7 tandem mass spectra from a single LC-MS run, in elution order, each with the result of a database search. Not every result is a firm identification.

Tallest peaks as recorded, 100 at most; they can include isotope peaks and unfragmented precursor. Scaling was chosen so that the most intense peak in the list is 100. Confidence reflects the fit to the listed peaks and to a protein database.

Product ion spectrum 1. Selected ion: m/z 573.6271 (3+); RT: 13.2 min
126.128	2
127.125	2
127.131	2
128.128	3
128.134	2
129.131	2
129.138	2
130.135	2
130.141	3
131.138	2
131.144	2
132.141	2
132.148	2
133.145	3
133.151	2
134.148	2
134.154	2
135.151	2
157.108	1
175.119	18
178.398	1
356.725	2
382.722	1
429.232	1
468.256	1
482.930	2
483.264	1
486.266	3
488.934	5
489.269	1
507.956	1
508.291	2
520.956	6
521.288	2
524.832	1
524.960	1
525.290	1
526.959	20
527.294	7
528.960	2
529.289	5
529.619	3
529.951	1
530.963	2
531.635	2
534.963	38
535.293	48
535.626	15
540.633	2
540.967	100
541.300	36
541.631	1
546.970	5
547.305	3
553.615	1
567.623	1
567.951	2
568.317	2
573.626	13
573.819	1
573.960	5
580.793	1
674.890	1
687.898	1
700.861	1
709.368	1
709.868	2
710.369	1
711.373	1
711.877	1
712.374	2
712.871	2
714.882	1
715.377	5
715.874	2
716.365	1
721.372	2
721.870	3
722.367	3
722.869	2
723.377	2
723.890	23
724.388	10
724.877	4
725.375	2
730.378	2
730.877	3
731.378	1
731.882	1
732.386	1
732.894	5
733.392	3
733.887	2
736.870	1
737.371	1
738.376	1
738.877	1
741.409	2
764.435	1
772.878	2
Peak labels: 175.119 = y1, 486.266 = y4, 429.232 = y7^2, 772.878 = b10^2, 157.108 = y1-18, 468.256 = y4-18, 580.793 = y10-98^2, 764.435 = b4-98, 382.722 = b4-98^2, 568.317 = b7-98^2, 723.890 = b10-98^2, 540.967 = prec-98^3, 567.623 = prec-18^3, 567.951 = prec-17^3, 573.626 = prec^3, 126.128 = reporter, 127.125 = reporter, 127.131 = reporter, 128.128 = reporter, 128.134 = reporter, 129.131 = reporter, 129.138 = reporter, 130.135 = reporter, 130.141 = reporter, 131.138 = reporter, 131.144 = reporter, 132.141 = reporter, 132.148 = reporter, 133.145 = reporter, 133.151 = reporter, 134.148 = reporter, 134.154 = reporter, 135.151 = reporter, 541.300 = prec-98^3 isotope, 541.631 = prec-98^3 2nd isotope, 573.960 = prec^3 isotope, 724.388 = b10-98^2 isotope
Ranking:
1. (tmtpro)-RSFS(ph)SQRPVDR (55%)
2. (tmtpro)-RS(ph)FSSQRPVDR (35%)
The fragments leave the site open.
From protein: Protein PRRC2C (PRRC2C, Q9Y520)

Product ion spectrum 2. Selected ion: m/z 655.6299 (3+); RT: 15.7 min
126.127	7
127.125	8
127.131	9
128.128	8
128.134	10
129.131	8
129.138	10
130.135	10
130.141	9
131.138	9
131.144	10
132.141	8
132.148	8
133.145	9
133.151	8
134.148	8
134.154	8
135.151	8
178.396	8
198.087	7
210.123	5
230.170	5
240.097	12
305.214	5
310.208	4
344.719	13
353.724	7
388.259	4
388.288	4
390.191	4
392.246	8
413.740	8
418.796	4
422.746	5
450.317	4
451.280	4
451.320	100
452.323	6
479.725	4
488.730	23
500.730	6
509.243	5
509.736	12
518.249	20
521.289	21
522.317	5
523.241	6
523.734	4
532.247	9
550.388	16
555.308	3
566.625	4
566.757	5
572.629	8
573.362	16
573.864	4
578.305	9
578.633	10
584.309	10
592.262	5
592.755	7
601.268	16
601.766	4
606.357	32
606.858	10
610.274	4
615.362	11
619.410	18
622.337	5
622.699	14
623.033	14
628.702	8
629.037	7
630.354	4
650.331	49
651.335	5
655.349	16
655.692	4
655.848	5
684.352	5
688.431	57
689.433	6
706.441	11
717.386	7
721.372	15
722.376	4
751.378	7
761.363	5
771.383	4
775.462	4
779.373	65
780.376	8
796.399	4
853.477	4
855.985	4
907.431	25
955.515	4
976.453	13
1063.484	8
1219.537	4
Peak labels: 451.320 = y1, 550.388 = y2, 717.386 = y3, 392.246 = b1, 521.289 = b2, 650.331 = b3, 779.373 = b4, 907.431 = b5, 619.410 = y3-98, 310.208 = y3-98^2, 706.441 = y4-98, 353.724 = y4-98^2, 761.363 = b4-18, 976.453 = b6-98, 1063.484 = b7-98, 622.337 = a3, 751.378 = a4, 305.214 = cleaved tag, 126.127 = reporter, 127.125 = reporter, 127.131 = reporter, 128.128 = reporter, 128.134 = reporter, 129.131 = reporter, 129.138 = reporter, 130.135 = reporter, 130.141 = reporter, 131.138 = reporter, 131.144 = reporter, 132.141 = reporter, 132.148 = reporter, 133.145 = reporter, 133.151 = reporter, 134.148 = reporter, 134.154 = reporter, 135.151 = reporter, 452.323 = y1 isotope, 651.335 = b3 isotope, 780.376 = b4 isotope
Ranking:
1. (tmtpro)-SEEEQS(ph)SSS(ph)VK(tmtpro) (99%)
Precursor error: +0.2 ppm
Cleavages seen: 8 of 10
From protein: Heterogeneous nuclear ribonucleoproteins C1/C2 (HNRNPC, P07910)

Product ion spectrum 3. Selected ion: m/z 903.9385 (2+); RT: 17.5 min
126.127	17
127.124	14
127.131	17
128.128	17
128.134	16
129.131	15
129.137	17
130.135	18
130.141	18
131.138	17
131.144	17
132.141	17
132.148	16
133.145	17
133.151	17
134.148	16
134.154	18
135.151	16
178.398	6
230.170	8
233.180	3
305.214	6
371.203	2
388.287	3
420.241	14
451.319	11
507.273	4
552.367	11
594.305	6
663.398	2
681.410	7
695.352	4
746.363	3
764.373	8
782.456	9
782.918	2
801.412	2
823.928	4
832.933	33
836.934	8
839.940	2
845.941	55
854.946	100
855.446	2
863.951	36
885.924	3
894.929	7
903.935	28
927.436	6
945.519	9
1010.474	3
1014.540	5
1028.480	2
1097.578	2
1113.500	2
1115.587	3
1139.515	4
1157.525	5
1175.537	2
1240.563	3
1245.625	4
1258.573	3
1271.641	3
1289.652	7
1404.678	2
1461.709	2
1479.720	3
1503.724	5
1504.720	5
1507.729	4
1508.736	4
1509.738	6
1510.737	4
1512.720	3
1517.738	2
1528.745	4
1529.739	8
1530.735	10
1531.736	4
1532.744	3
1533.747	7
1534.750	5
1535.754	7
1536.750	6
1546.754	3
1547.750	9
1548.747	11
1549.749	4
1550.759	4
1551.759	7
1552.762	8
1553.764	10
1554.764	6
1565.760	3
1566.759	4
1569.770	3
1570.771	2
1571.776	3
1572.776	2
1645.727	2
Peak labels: 451.319 = y1, 552.367 = y2, 681.410 = y3, 782.456 = y4, 945.519 = y5, 420.241 = b1, 507.273 = b2, 594.305 = b3, 695.352 = b4, 663.398 = y3-18, 1014.540 = y6-98, 1115.587 = y7-98, 1289.652 = y9-98, 764.373 = b5-98, 927.436 = b6-98, 1028.480 = b7-98, 1157.525 = b8-98, 1258.573 = b9-98, 854.946 = prec-98^2, 894.929 = prec-18^2, 903.935 = prec^2, 305.214 = cleaved tag, 126.127 = reporter, 127.124 = reporter, 127.131 = reporter, 128.128 = reporter, 128.134 = reporter, 129.131 = reporter, 129.137 = reporter, 130.135 = reporter, 130.141 = reporter, 131.138 = reporter, 131.144 = reporter, 132.141 = reporter, 132.148 = reporter, 133.145 = reporter, 133.151 = reporter, 134.148 = reporter, 134.154 = reporter, 135.151 = reporter, 855.446 = prec-98^2 isotope
Ranking:
1. (tmtpro)-DSSTS(ph)YTETK(tmtpro) (99%)
Precursor error: +2.4 ppm
Cleavages seen: 9 of 9
From protein: Apoptotic chromatin condensation inducer in the nucleus (ACIN1, Q9UKV3)

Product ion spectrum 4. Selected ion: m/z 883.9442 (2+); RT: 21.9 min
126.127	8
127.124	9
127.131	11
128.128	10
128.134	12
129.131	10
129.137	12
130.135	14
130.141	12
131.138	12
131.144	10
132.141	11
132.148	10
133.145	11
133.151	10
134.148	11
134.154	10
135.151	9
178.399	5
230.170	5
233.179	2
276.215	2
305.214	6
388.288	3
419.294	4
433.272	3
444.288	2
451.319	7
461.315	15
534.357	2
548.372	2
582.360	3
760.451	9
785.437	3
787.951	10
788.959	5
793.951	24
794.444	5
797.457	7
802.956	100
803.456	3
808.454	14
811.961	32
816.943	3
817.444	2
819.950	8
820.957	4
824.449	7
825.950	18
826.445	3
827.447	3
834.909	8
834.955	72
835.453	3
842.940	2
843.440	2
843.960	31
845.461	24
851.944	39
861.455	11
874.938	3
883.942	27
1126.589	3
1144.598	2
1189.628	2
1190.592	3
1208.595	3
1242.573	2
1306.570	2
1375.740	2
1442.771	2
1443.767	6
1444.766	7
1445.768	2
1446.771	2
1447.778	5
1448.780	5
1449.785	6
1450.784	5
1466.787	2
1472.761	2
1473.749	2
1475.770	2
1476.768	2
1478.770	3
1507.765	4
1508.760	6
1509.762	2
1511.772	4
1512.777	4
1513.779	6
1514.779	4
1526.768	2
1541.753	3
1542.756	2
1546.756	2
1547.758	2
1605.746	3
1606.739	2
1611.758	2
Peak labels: 451.319 = y1, 824.449 = y4, 1306.570 = y8, 461.315 = b1, 534.357 = y2-64, 760.451 = y4-64, 1208.595 = y8-98, 1242.573 = y8-64, 845.461 = b5-98, 834.955 = prec-98^2, 851.944 = prec-64^2, 874.938 = prec-18^2, 883.942 = prec^2, 305.214 = cleaved tag, 126.127 = reporter, 127.124 = reporter, 127.131 = reporter, 128.128 = reporter, 128.134 = reporter, 129.131 = reporter, 129.137 = reporter, 130.135 = reporter, 130.141 = reporter, 131.138 = reporter, 131.144 = reporter, 132.141 = reporter, 132.148 = reporter, 133.145 = reporter, 133.151 = reporter, 134.148 = reporter, 134.154 = reporter, 135.151 = reporter, 835.453 = prec-98^2 isotope
Ranking:
1. (tmtpro)-RPMSS(ph)PEM(ox)K(tmtpro) (98%)
Precursor error: -0.8 ppm
Cleavages seen: 3 of 8
From protein: Host cell factor 1 (HCFC1, P51610)

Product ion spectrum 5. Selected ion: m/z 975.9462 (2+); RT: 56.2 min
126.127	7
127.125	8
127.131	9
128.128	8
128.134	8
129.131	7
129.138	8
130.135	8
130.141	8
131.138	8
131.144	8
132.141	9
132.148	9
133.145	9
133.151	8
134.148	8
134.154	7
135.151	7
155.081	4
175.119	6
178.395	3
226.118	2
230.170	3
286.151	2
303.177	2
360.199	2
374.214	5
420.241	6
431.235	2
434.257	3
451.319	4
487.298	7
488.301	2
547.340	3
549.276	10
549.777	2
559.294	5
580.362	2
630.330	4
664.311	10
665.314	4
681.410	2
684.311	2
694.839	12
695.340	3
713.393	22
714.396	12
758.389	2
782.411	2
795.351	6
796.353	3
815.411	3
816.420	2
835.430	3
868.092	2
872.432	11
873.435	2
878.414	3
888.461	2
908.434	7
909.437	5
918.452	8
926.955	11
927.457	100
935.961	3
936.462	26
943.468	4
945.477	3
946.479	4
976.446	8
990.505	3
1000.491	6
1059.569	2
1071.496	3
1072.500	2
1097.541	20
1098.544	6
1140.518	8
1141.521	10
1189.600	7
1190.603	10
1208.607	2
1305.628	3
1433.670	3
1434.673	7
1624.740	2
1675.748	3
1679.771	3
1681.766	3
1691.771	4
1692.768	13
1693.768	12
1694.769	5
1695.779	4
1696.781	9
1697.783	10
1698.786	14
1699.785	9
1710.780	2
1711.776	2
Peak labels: 175.119 = y1, 303.177 = y2, 374.214 = y3, 487.298 = y4, 713.393 = y6, 420.241 = b1, 664.311 = b3, 795.351 = b4, 908.434 = b5, 1071.496 = b6, 286.151 = y2-17, 782.411 = y7-98, 945.477 = y8-98, 1189.600 = y10-98, 1433.670 = y12-98, 1140.518 = b7-98, 926.955 = prec-98^2, 126.127 = reporter, 127.125 = reporter, 127.131 = reporter, 128.128 = reporter, 128.134 = reporter, 129.131 = reporter, 129.138 = reporter, 130.135 = reporter, 130.141 = reporter, 131.138 = reporter, 131.144 = reporter, 132.141 = reporter, 132.148 = reporter, 133.145 = reporter, 133.151 = reporter, 134.148 = reporter, 134.154 = reporter, 135.151 = reporter, 488.301 = y4 isotope, 665.314 = b3 isotope, 714.396 = y6 isotope, 796.353 = b4 isotope, 909.437 = b5 isotope, 946.479 = y8-98 isotope, 1072.500 = b6 isotope, 1141.521 = b7-98 isotope
Ranking:
1. (tmtpro)-DEDMLYS(ph)PELAQR (99%)
Precursor error: +0.6 ppm
Cleavages seen: 10 of 12
From protein: WW domain-binding protein 11 (WBP11, Q9Y2W2)

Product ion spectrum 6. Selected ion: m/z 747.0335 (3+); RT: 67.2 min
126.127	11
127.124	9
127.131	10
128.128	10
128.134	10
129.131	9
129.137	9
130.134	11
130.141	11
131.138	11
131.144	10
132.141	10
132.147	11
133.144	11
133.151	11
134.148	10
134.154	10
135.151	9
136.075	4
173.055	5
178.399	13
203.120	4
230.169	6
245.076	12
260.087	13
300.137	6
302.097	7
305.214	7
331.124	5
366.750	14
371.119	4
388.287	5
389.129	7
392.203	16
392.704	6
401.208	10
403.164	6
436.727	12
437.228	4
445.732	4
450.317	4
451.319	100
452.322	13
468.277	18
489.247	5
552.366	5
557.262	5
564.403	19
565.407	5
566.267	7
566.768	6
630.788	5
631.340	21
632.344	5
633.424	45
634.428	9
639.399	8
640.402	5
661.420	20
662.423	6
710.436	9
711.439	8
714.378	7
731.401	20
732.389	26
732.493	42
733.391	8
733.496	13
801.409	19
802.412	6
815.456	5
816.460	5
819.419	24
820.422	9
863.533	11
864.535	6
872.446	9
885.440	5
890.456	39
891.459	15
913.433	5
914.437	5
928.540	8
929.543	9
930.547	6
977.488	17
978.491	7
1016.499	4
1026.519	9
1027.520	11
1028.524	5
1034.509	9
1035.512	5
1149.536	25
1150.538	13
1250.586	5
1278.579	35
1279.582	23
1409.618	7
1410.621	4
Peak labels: 451.319 = y1, 564.403 = y2, 731.401 = y3, 468.277 = b1, 631.340 = b2, 732.389 = b3, 819.419 = b4, 890.456 = b5, 977.488 = b6, 1034.509 = b7, 1149.536 = b8, 1278.579 = b9, 1409.618 = b10, 633.424 = y3-98, 732.493 = y4-98, 366.750 = y4-98^2, 863.533 = y5-98, 801.409 = b4-18, 872.446 = b5-18, 1016.499 = b7-18, 1250.586 = a9, 714.378 = prec-98^3, 173.055 = internal GD, 245.076 = internal DE, 260.087 = internal SGD, 302.097 = internal GDE, 331.124 = internal ASGD, 389.129 = internal SGDE, 136.075 = imm Y, 305.214 = cleaved tag, 126.127 = reporter, 127.124 = reporter, 127.131 = reporter, 128.128 = reporter, 128.134 = reporter, 129.131 = reporter, 129.137 = reporter, 130.134 = reporter, 130.141 = reporter, 131.138 = reporter, 131.144 = reporter, 132.141 = reporter, 132.147 = reporter, 133.144 = reporter, 133.151 = reporter, 134.148 = reporter, 134.154 = reporter, 135.151 = reporter, 452.322 = y1 isotope, 565.407 = y2 isotope, 632.344 = b2 isotope, 634.428 = y3-98 isotope, 733.391 = b3 isotope, 733.496 = y4-98 isotope, 802.412 = b4-18 isotope, 820.422 = b4 isotope, 864.535 = y5-98 isotope, 891.459 = b5 isotope, 978.491 = b6 isotope, 1035.512 = b7 isotope, 1150.538 = b8 isotope, 1279.582 = b9 isotope, 1410.621 = b10 isotope
Ranking:
1. (tmtpro)-YYTSASGDEMVS(ph)LK(tmtpro) (99%)
Precursor error: +0.5 ppm
Cleavages seen: 13 of 13
From protein: Heat shock protein HSP 90-alpha (HSP90AA1, P07900)

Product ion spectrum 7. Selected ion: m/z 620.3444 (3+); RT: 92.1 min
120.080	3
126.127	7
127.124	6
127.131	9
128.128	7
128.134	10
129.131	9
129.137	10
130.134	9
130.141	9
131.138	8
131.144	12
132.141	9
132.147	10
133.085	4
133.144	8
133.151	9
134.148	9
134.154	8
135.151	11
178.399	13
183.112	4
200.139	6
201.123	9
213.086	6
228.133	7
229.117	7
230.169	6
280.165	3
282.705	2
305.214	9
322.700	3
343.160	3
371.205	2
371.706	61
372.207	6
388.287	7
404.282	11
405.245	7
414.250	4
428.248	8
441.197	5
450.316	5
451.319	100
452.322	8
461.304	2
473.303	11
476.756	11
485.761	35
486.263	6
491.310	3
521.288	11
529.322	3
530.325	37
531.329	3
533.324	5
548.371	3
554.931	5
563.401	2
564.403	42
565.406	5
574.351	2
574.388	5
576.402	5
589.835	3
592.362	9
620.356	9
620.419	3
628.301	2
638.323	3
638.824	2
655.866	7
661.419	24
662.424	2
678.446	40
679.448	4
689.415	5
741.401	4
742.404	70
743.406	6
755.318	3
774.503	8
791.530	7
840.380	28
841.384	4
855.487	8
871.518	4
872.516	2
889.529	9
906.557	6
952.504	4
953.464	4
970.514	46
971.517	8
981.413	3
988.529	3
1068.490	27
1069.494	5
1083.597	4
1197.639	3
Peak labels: 451.319 = y1, 564.403 = y2, 282.705 = y2^2, 678.446 = y3, 791.530 = y4, 906.557 = y5, 404.282 = b1, 628.301 = b3, 840.380 = b5, 953.464 = b6, 1068.490 = b7, 661.419 = y3-17, 774.503 = y4-17, 889.529 = y5-17, 473.303 = b2-98, 530.325 = b3-98, 742.404 = b5-98, 855.487 = b6-98, 970.514 = b7-98, 1083.597 = b8-98, 1197.639 = b9-98, 200.139 = internal LN-28, 201.123 = internal DL-28, 213.086 = internal PD, 228.133 = internal LN, 229.117 = internal DL, 343.160 = internal DLN, 441.197 = internal PDLD, 305.214 = cleaved tag, 126.127 = reporter, 127.124 = reporter, 127.131 = reporter, 128.128 = reporter, 128.134 = reporter, 129.131 = reporter, 129.137 = reporter, 130.134 = reporter, 130.141 = reporter, 131.138 = reporter, 131.144 = reporter, 132.141 = reporter, 132.147 = reporter, 133.144 = reporter, 133.151 = reporter, 134.148 = reporter, 134.154 = reporter, 135.151 = reporter, 452.322 = y1 isotope, 531.329 = b3-98 isotope, 565.406 = y2 isotope, 662.424 = y3-17 isotope, 679.448 = y3 isotope, 743.406 = b5-98 isotope, 841.384 = b5 isotope, 971.517 = b7-98 isotope, 1069.494 = b7 isotope
Ranking:
1. (tmtpro)-VS(ph)GPDLDLNLK(tmtpro) (99%)
Precursor error: +0.8 ppm
Cleavages seen: 8 of 10
From protein: Neuroblast differentiation-associated protein AHNAK (AHNAK, Q09666)

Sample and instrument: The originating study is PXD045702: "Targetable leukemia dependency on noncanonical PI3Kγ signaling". Organism: Homo sapiens. Recorded for this sample: extract: phosphopeptide enrichment (Fe-NTA). Peptides were produced with trypsin as the protease. MS instrument: Orbitrap Fusion Lumos | fragmentation: HCD.